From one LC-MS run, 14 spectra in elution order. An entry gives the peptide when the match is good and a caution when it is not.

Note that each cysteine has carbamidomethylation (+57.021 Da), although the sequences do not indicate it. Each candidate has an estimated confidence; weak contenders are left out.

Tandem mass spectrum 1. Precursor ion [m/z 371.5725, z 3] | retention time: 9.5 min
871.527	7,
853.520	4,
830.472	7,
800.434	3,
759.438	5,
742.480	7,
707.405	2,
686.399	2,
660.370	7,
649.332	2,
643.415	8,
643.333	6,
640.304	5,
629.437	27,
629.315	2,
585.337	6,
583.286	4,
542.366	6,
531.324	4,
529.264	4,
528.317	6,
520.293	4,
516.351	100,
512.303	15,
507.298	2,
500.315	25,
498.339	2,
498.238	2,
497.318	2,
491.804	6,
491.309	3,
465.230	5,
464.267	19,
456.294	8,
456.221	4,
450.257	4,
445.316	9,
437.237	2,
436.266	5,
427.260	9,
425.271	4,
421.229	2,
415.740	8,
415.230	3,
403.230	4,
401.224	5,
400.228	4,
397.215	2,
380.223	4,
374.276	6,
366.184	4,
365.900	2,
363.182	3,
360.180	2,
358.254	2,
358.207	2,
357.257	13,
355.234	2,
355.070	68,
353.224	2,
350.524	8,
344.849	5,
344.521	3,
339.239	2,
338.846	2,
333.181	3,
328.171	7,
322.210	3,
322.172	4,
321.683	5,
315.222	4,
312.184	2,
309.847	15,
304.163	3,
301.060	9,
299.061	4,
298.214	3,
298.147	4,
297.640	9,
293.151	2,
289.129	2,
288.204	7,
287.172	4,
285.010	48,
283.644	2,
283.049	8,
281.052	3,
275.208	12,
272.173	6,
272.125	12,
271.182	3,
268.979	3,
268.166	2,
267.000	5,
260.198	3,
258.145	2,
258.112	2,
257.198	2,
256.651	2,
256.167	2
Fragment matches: y2 +IK (260.198), y5 +GKP (542.366), y6 +T (643.415), y6²⁺ (322.210), y7 +V (742.480), y8 +E (871.527), y8²⁺ (436.266), y9²⁺ +K (500.315), b8 (853.520), b8²⁺ (427.260), y3-H2O (339.239), y9-H2O²⁺ (491.309), y9-NH3²⁺ (491.804), b3-H2O (353.224), p-NH3³⁺ (365.900)
Best candidate: IKEVTGKPIK
Chance of being right: 0.75

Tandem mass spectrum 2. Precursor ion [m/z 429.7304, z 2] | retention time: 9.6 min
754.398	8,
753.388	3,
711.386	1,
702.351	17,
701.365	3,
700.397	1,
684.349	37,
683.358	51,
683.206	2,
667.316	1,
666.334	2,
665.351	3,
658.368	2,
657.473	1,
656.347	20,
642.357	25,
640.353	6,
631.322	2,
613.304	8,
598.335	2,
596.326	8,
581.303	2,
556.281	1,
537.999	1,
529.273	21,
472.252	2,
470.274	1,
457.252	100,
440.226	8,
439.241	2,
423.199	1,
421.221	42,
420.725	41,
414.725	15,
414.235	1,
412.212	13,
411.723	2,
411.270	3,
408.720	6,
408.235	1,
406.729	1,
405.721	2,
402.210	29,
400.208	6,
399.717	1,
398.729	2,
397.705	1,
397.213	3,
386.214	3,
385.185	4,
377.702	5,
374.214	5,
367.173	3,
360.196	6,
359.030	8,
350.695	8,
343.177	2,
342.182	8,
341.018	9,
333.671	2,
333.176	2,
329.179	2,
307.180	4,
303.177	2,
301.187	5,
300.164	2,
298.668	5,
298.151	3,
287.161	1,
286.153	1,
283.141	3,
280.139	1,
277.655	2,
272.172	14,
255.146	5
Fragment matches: y3 +GAR (303.177), y4 +G (360.196), y5 +P (457.252), y6²⁺ +R (307.180), y7²⁺ +S (350.695), y8²⁺ +A (386.214), b4 (402.210), b6 +PG (556.281), b7 +G (613.304), b8 +A (684.349), y3-NH3 (286.153), y4-NH3 (343.177), y5-NH3 (440.226), y6-NH3 (596.326), y6-NH3²⁺ (298.668), y7-NH3 (683.358), y7-NH3²⁺ (342.182), y8-NH3 (754.398), y8-NH3²⁺ (377.702), b4-NH3 (385.185), b7-H2O²⁺ (298.151), b8-H2O (666.334), b8-NH3 (667.316), b8-H2O²⁺ (333.671), a4 (374.214), a8 (656.347), p-H2O²⁺ (420.725), p-NH3²⁺ (421.221), int. PGGA (283.141)
Best candidate: SASRPGGAR
Chance of being right: 0.99
Calculated mass: 857.4468 Da; Bond coverage: 8 of 8; Cleavage: one end was not made by the enzyme

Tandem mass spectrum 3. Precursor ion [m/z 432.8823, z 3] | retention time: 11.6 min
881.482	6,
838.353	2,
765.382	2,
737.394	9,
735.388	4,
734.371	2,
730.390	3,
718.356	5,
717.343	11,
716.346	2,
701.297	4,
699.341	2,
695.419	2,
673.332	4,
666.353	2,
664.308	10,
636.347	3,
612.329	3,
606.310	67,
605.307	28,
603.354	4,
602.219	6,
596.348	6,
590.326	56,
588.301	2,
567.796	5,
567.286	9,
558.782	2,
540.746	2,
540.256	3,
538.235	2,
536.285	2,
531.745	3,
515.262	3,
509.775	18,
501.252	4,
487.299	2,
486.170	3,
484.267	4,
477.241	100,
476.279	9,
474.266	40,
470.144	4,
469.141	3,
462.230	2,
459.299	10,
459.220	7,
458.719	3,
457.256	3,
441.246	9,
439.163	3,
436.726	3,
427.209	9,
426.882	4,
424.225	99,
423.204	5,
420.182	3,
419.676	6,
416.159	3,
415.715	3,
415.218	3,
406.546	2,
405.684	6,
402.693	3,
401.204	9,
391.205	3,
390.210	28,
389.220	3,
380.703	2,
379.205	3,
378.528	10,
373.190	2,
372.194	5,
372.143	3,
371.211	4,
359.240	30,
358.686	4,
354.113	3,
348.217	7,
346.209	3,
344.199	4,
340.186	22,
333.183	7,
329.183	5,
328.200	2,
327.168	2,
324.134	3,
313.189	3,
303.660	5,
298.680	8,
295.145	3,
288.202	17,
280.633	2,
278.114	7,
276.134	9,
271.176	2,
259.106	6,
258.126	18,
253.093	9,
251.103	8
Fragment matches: y3 +QAK (346.209), y4 +L (459.299), y5 +H (596.348), y5²⁺ (298.680), y6 +V (695.419), y6²⁺ (348.217), y8 +GE (881.482), y8²⁺ (441.246), y9²⁺ +H (509.775), y9³⁺ (340.186), y10²⁺ +D (567.286), y10³⁺ (378.528), b3 +YDH (416.159), b5 +GE (602.219), b6 +V (701.297), b7 +H (838.353), b7²⁺ (419.676), b9²⁺ +LQ (540.256), y3-H2O (328.200), y3-NH3 (329.183), y9-NH3²⁺ (501.252), y10-NH3²⁺ (558.782), b9-NH3²⁺ (531.745), a2 (251.103), p-H2O³⁺ (426.882), p-NH3³⁺ (427.209)
Best candidate: YDHGEVHLQAK
Chance of being right: 0.99
Calculated mass: 1295.6258 Da; Bond coverage: 8 of 10; Cleavage: one end was not made by the enzyme

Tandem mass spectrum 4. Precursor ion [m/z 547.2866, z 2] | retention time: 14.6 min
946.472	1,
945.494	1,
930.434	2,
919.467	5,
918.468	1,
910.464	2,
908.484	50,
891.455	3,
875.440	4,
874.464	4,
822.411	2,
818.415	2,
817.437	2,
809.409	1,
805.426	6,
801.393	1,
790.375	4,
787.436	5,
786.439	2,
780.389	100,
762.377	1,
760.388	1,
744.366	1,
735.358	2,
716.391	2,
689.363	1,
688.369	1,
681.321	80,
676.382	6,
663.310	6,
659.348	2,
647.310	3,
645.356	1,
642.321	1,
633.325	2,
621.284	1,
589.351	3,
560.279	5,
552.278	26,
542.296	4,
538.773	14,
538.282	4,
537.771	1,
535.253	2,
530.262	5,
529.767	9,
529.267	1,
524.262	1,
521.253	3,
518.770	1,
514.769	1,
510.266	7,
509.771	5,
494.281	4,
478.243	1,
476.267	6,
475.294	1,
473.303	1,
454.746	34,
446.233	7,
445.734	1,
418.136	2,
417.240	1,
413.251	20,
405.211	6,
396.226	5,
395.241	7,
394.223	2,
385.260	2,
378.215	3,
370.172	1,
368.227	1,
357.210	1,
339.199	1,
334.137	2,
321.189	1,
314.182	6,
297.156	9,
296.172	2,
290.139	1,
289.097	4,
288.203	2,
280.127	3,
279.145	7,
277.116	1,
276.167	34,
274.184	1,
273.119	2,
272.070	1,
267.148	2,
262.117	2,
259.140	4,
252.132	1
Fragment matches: y2 +TR (276.167), y3 +E (405.211), y4 +F (552.278), y5 +E (681.321), y6 +V (780.389), y7 +K (908.484), y7²⁺ (454.746), y8²⁺ +Q (518.770), b3 +GQK (314.182), b4 +V (413.251), b5 +E (542.296), b6 +F (689.363), y2-NH3 (259.140), y4-NH3 (535.253), y5-H2O (663.310), y6-H2O (762.377), y7-NH3 (891.455), y7-NH3²⁺ (446.233), y8-H2O²⁺ (509.771), y8-NH3²⁺ (510.266), b3-H2O (296.172), b3-NH3 (297.156), b4-H2O (395.241), b4-NH3 (396.226), p-H2O²⁺ (538.282), p-NH3²⁺ (538.773)
Best candidate: GQKVEFETR
Chance of being right: 0.99
Calculated mass: 1092.5564 Da; Bond coverage: 7 of 8; Cleavage: one end was not made by the enzyme

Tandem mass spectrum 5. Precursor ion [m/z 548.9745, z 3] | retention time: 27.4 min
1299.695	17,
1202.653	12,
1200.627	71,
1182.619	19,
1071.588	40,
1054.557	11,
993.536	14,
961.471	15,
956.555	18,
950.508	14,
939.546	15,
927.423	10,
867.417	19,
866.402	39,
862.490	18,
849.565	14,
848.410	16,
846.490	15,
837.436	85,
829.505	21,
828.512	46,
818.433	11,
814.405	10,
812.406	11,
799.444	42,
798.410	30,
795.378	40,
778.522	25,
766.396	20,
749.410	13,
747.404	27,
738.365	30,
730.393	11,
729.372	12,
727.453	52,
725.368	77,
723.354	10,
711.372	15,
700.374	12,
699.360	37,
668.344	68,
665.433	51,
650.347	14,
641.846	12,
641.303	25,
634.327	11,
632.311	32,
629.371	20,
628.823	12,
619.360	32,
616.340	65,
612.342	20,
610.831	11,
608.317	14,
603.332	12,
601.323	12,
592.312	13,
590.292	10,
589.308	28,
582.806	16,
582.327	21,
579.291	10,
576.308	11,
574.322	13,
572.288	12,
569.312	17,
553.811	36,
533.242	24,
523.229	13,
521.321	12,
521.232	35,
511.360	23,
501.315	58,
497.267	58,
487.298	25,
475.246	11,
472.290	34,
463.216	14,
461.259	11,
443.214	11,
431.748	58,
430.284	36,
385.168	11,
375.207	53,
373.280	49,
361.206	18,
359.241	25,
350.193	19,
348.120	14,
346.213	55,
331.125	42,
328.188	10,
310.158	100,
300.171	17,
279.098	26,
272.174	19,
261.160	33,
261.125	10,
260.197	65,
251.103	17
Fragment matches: y2 +LK (260.197), y3 +I (373.280), y4 +K(+226.08) (727.453), y6 +QT (956.555), y7 +D (1071.588), y8 +E (1200.627), y9 +V (1299.695), y9²⁺ (650.347), b3 +VFV (346.213), b5 +VE (574.322), y7-NH3 (1054.557), y8-H2O (1182.619), y8-NH3²⁺ (592.312), y9-NH3²⁺ (641.846)
Best candidate: VFVVEDQTK(+226.08)ILK
Chance of being right: 0.90
Calculated mass: 1643.8957 Da; Bond coverage: 7 of 11

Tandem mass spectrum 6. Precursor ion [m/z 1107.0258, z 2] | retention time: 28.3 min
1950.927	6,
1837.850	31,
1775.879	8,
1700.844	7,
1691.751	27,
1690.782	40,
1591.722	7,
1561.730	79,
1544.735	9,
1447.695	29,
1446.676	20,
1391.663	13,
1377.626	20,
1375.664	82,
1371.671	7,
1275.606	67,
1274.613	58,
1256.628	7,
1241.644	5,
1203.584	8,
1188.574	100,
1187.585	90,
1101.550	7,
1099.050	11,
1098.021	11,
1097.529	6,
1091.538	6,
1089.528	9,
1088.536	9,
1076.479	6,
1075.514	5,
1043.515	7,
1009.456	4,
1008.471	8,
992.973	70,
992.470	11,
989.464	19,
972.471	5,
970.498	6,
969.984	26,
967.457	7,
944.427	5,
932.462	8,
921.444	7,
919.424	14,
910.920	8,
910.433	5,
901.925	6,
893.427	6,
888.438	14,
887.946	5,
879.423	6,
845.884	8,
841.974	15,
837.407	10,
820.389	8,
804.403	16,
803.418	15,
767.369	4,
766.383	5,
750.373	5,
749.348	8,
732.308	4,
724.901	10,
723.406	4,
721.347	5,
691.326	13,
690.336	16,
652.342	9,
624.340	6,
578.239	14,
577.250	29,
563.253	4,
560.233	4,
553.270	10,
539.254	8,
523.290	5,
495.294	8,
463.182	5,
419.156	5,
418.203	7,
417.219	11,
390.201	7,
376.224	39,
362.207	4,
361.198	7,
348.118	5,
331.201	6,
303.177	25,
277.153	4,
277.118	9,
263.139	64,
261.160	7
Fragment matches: y2 +QR (303.177), y3 +N (417.219), y4 +C (577.250), y5 +L (690.336), y6 +L (803.418), y7 +E (932.462), y10 +PTG (1187.585), y11 +S (1274.613), y12 +T (1375.664), y14 +N(+0.98)A (1561.730), y15 +E (1690.782), y15²⁺ (845.884), y16 +F (1837.850), y16²⁺ (919.424), y17 +I (1950.927), b2 +VY (263.139), b3 +I (376.224), b4 +F (523.290), b5 +E (652.342), b6 +N(+0.98) (767.369), y16-NH3²⁺ (910.920), y17-NH3²⁺ (967.457), b6-H2O (749.348), b7-H2O (820.389), b8-H2O (921.444), b9-H2O (1008.471), b9-NH3 (1009.456), a4 (495.294), a5 (624.340), p-H2O²⁺ (1098.021), int. IF (261.160), int. FE (277.118), int. YI (277.153), int. IFE (390.201), int. FEN(+0.98)A (463.182), int. YIFE (553.270), y11 iso1 (1275.606)
Best candidate: VYIFEN(+0.98)ATSPTGELLCNQR
Chance of being right: 0.60

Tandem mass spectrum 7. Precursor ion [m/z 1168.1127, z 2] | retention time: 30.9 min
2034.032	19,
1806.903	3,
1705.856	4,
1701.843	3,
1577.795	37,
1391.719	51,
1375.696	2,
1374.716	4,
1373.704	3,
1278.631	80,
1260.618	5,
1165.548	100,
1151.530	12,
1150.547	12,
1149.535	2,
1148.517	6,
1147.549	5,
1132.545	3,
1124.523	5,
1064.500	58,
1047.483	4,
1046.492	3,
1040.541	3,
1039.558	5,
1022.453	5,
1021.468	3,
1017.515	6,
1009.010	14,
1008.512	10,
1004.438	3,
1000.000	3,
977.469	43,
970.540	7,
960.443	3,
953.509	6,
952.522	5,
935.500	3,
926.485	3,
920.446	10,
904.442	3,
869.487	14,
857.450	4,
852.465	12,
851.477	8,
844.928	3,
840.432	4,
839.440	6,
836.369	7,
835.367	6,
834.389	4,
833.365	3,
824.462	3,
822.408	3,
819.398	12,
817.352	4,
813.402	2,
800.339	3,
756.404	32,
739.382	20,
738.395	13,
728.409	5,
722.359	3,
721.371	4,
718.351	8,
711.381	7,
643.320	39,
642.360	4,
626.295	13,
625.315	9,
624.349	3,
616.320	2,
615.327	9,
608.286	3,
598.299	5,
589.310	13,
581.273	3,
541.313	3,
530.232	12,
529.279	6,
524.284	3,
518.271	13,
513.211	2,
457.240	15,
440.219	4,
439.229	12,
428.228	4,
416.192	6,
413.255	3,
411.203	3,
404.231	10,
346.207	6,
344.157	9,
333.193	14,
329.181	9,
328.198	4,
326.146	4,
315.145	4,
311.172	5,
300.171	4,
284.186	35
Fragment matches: y12 (1278.631), b3 +INT (329.181), b4 +Q (457.240), b5 +W (643.320), b6 +L (756.404), b7 +L (869.487), b8 +T (970.540), b16 (1701.843), b18²⁺ +WK (1008.512), y12-H2O (1260.618), b3-H2O (311.172), b4-H2O (439.229), b5-H2O (625.315), b5-NH3 (626.295), b6-H2O (738.395), b6-NH3 (739.382), b7-H2O (851.477), b7-NH3 (852.465), b8-H2O (952.522), b8-NH3 (953.509), b9-H2O (1039.558), b9-NH3 (1040.541), b18-NH3²⁺ (1000.000), a5 (615.327), a6 (728.409), int. NTQ-H2O (326.146), int. NTQ (344.157), int. WLL (413.255), int. TQW (416.192), int. QWL (428.228), int. TQWL (529.279), int. NTQW (530.232), int. QWLL (541.313), b18²⁺ iso1 (1009.010)
Best candidate: INTQWLLTSGTTEANAWKSTL
Chance of being right: 0.90
Calculated mass: 2334.1856 Da; Bond coverage: 9 of 20; Cleavage: one end was not made by the enzyme

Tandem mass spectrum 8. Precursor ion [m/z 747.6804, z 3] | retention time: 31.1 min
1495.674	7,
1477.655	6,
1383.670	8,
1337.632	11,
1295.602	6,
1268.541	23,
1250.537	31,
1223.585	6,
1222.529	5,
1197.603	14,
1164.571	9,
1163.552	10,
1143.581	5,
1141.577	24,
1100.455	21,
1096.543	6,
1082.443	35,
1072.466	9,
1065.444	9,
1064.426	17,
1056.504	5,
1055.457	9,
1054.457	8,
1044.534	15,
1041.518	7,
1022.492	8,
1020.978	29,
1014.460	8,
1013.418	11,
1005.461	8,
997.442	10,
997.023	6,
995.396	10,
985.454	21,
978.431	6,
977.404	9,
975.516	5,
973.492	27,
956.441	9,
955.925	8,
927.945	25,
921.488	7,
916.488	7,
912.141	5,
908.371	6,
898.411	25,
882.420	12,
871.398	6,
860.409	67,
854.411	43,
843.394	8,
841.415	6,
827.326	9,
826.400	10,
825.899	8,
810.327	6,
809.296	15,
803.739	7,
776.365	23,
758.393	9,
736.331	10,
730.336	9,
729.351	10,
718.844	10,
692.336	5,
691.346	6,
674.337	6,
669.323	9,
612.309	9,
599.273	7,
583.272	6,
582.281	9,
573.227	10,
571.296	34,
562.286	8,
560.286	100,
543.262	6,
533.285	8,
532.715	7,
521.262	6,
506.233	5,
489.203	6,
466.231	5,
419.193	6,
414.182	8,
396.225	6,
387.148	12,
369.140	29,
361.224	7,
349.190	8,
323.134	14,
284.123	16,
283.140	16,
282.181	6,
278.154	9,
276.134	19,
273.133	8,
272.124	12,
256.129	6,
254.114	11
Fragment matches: no ion series assigned
Best candidate: no reliable match

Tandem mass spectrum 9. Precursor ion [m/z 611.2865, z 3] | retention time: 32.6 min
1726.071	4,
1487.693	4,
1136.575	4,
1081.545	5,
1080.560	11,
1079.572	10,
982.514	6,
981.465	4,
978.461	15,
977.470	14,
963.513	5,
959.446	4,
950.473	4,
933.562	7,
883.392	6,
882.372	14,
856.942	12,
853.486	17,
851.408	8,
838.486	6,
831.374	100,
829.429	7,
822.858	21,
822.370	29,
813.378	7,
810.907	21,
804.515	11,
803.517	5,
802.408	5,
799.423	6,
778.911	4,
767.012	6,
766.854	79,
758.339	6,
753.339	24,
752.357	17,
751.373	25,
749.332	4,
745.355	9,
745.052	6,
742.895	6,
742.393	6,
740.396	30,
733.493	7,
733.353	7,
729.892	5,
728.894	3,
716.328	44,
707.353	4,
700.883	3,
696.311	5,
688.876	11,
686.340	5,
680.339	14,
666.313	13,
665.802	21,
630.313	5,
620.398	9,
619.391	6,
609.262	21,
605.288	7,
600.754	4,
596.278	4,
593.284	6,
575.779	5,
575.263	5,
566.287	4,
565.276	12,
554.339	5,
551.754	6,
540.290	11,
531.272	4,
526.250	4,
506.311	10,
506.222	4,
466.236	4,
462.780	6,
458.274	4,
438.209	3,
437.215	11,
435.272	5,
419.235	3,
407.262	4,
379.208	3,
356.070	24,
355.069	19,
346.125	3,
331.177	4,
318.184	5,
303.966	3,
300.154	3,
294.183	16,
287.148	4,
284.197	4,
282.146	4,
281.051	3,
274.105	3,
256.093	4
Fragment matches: y3 +FDR (437.215), y4 +Q (565.276), y5 +M (696.311), y6 +G (753.339), y7 +E (882.372), y10²⁺ +D(+21.98)VV (609.262), y11²⁺ +L (665.802), y12²⁺ +T (716.328), y13²⁺ +T (766.854), y14²⁺ +E (831.374), b3 +GLE (300.154), b8 (851.408), b9 +V (950.473), y10-NH3²⁺ (600.754), y13-NH3²⁺ (758.339), y14-H2O²⁺ (822.370), y14-NH3²⁺ (822.858), b3-H2O (282.146), p-H2O³⁺ (605.288)
Best candidate: GLETTLDVVEGMQFDR plus a sodium ion in place of a proton (+21.982 Da), site not determined
Chance of being right: 0.90

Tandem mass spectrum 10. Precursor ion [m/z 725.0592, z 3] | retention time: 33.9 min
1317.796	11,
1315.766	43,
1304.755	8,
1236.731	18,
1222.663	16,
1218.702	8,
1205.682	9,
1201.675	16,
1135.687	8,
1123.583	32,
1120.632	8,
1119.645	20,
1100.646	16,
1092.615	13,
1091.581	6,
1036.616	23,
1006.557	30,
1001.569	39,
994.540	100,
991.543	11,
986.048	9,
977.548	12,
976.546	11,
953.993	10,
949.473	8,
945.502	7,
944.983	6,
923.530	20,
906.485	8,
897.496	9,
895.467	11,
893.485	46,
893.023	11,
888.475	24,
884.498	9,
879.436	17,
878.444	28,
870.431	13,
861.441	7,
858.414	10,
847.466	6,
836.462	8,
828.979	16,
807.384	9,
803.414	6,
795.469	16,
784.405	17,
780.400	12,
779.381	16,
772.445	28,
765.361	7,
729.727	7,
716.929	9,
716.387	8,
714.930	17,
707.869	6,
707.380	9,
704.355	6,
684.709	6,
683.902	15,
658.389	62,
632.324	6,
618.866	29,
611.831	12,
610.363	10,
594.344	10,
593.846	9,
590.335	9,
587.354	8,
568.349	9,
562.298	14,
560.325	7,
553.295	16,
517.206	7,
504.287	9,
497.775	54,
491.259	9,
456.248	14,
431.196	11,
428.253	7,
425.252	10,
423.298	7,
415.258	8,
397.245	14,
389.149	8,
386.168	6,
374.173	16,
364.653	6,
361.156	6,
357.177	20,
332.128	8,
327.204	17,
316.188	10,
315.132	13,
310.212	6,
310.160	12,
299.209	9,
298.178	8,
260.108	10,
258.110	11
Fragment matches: y5 (836.462), y6 +G (893.485), y7 +I (1006.557), y8 +I (1119.645), y8²⁺ (560.325), y9 +V (1218.702), y10 +P (1315.766), y10²⁺ (658.389), y11²⁺ +I (714.930), y12²⁺ +D (772.445), y13²⁺ +I (828.979), y14²⁺ +Q (893.023), y16²⁺ +GE (986.048), b3 +MAG (260.108), b4 +E (389.149), b5 +Q (517.206), b8 +IDI (858.414), y9-NH3 (1201.675), y14-NH3²⁺ (884.498), y16-NH3²⁺ (977.548), a4 (361.156), int. AGE (258.110), int. IPV (310.212), int. GEQ (315.132), int. QID (357.177), int. AGEQ (386.168), int. IPVI (423.298)
Best candidate: MAGEQIDIPVIIGGK(+226.08)HIR
Chance of being right: 0.85
Calculated mass: 2172.1547 Da; Bond coverage: 12 of 17

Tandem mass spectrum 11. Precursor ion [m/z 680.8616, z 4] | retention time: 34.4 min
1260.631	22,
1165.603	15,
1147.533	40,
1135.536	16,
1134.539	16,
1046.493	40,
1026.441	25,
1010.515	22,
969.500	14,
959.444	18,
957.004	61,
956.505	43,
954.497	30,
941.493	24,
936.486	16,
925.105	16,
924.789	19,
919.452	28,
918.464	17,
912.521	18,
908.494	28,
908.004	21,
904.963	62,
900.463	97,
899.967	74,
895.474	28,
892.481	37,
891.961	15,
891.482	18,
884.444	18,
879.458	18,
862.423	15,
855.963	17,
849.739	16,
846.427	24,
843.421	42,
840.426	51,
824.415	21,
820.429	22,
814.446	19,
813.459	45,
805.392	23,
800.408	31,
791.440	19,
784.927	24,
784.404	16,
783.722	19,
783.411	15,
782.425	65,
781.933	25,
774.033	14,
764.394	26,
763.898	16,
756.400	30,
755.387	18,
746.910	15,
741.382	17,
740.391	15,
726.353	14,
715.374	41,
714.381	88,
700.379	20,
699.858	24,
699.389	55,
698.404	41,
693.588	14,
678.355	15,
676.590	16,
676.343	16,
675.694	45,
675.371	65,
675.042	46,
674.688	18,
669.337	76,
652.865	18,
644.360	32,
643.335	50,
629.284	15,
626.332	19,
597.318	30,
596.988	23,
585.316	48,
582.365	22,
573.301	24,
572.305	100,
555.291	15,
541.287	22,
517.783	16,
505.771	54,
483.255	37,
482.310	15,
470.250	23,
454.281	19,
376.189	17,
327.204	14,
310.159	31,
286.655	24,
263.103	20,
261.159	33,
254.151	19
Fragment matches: y5 (572.305), y5²⁺ (286.655), y6 +A (643.335), y7 +A (714.381), y8 +V (813.459), y9 +V (912.521), y15²⁺ (763.898), y16²⁺ +L (820.429), y17²⁺ +A (855.963), y18²⁺ +A (891.482), b3 +VTK(+226.08) (555.291), b4 +A (626.332), b6 +DV (840.426), b7²⁺ +V (470.250), b8 +A (1010.515), b8²⁺ (505.771), b9²⁺ +A (541.287), b16²⁺ (904.963), b17²⁺ +V (954.497), y9-NH3 (895.474), y15-NH3²⁺ (755.387), y15²⁺ iso1 (764.394)
Best candidate: VTK(+226.08)ADVVAALEGGEKNVVAAPAEQK
Chance of being right: 0.80

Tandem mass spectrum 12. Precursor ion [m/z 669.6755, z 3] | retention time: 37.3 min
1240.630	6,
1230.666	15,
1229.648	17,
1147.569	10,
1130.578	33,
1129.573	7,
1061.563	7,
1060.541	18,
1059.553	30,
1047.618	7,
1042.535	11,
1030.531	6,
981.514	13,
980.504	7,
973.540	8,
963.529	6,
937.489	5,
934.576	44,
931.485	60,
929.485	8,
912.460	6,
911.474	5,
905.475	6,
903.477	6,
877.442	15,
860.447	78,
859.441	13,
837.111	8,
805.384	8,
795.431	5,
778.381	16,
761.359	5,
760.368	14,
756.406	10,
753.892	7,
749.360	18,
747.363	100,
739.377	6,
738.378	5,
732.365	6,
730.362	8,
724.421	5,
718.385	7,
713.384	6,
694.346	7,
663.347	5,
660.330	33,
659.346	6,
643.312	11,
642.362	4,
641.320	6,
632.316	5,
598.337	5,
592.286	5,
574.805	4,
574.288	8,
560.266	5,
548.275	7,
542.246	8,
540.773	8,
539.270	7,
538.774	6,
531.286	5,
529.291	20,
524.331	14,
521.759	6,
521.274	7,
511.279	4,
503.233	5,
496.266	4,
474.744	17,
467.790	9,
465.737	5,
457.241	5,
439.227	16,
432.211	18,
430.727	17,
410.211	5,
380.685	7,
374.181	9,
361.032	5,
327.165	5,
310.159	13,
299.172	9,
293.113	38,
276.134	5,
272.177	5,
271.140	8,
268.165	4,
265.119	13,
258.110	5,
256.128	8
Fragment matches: y2 +K(+226.08)R (529.291), y3 +M (660.330), y4 +S (747.363), y4²⁺ (374.181), y5 +L (860.447), y5²⁺ (430.727), y6 +A (931.485), y7 +Q (1059.553), y8 +A (1130.578), y9 +V (1229.648), b3 +AFG (276.134), b10 (877.442), b13 +AQA (1147.569), y2-H2O (511.279), y6-H2O²⁺ (457.241), y7-H2O²⁺ (521.274), y7-NH3²⁺ (521.759), b9-H2O (760.368), b13-H2O (1129.573), int. AQA (271.140), int. VAQ (299.172)
Best candidate: AFGGSATSVVAQALSMK(+226.08)R
Chance of being right: 0.90
Calculated mass: 2006.0078 Da; Bond coverage: 9 of 17

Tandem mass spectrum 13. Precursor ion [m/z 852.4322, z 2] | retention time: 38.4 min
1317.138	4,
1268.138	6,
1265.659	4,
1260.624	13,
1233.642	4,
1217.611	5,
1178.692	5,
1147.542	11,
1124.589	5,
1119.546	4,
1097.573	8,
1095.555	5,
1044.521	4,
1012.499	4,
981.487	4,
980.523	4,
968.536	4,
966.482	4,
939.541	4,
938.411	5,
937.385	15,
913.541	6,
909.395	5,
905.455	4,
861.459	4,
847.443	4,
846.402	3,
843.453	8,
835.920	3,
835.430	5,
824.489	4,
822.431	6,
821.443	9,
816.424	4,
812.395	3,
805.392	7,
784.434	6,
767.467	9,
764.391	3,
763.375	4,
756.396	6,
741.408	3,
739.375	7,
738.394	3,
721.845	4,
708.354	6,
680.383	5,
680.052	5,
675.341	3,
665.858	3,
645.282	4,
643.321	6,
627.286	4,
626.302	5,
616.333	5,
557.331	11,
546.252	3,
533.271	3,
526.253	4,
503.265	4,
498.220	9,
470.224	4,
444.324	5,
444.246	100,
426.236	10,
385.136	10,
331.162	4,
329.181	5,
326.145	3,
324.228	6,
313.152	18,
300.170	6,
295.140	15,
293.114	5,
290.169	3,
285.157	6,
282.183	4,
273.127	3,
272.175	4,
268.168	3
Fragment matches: y3 +SAL (290.169), y5 +PG (444.246), y6 +I (557.331), y8 +PI (767.467), b2 +YE (293.114), b8 (937.385), b10 +PI (1147.542), b11 +I (1260.624), y4-H2O (329.181), y5-H2O (426.236), a8 (909.395), int. IPG (268.168), int. PGSA (313.152), int. IPI (324.228), int. PGDD (385.136), int. PGDDI (498.220)
Best candidate: YEFPGDDIPIIPGSAL
Chance of being right: 0.70

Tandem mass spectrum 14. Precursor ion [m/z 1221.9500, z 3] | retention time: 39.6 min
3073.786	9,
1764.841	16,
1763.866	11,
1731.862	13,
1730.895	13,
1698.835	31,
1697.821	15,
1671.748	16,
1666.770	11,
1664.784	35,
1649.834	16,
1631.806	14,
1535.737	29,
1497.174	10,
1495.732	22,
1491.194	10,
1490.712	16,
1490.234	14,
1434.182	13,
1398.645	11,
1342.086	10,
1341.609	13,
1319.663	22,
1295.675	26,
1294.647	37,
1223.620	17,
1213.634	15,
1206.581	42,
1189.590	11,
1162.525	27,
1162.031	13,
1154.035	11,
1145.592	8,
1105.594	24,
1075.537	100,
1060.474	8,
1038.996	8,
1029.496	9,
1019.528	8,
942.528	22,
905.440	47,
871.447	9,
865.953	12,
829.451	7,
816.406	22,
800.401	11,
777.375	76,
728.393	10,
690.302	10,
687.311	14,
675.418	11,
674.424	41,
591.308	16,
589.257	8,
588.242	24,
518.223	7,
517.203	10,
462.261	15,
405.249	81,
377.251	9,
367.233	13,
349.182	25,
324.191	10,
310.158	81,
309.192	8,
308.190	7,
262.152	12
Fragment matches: y2 +SR (262.152), y3 +S (349.182), y4 +L (462.261), y5 +E (591.308), y7 +GE (777.375), y8 +Q (905.440), y10 +GL (1075.537), y11 +M (1206.581), y12 +L (1319.663), y14 +TD (1535.737), y15 +E (1664.784), y16 +V (1763.866), y23²⁺ (1398.645), y25²⁺ +PP (1495.732), y29²⁺ (1697.821), b4 (367.233), b7 +PPL (674.424), b29-NH3²⁺ (1649.834), int. PPPL (405.249)
Best candidate: AVVPPPLPPETLYDGK(+226.08)VETDLMGLQGEELSSR
Chance of being right: 0.80

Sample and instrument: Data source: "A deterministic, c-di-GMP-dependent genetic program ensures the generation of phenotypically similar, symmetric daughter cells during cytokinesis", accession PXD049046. The origin of the sample is Myxococcus xanthus. Recorded for this sample: material: cells; treatment: biotin 100 µM and cephalexin 35 µg/ml; time: 4 h; medium: 1% CTT liquid medium; extract: streptavidin enrichment of biotinylated proteins, on-bead tryptic digest. The digest was prepared with trypsin. Note that the data were acquired on Orbitrap Exploris 480 with HCD fragmentation.